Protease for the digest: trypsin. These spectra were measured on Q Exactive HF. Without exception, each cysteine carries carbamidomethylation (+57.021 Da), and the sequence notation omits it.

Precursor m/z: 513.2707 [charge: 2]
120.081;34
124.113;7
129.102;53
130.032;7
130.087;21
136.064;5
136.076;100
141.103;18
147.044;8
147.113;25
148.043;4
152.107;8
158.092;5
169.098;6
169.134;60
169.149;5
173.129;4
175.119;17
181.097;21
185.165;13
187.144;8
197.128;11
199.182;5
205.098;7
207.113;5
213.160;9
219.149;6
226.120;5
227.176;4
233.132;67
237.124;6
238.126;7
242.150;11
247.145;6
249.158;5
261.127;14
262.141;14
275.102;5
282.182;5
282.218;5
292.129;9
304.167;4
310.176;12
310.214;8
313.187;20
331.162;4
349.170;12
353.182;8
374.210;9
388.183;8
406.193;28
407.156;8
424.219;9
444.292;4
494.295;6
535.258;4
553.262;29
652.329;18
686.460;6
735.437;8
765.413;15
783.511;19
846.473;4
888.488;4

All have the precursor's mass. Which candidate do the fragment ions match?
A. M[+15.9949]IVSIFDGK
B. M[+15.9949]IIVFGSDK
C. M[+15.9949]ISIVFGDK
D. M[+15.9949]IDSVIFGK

Answer: B
Match counts for b and y ions: 3 for A, 9 for B, 4 for C and 4 for D.

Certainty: very high
Assignments: 120.081 -> Imm-F | 129.102 -> y(1)-18 | 130.087 -> y(1)-17 | 147.113 -> y(1) | 197.128 -> b(2)-64 | 233.132 -> a(2) | 261.127 -> b(2) | 262.141 -> y(2) | 292.129 -> internal FGS | 304.167 -> internal VFG | 310.214 -> b(3)-64 | 331.162 -> y(3)-18 | 349.170 -> y(3) | 374.210 -> b(3) | 388.183 -> y(4)-18 | 406.193 -> y(4) | 407.156 -> internal FGSD | 553.262 -> y(5) | 652.329 -> y(6) | 765.413 -> y(7)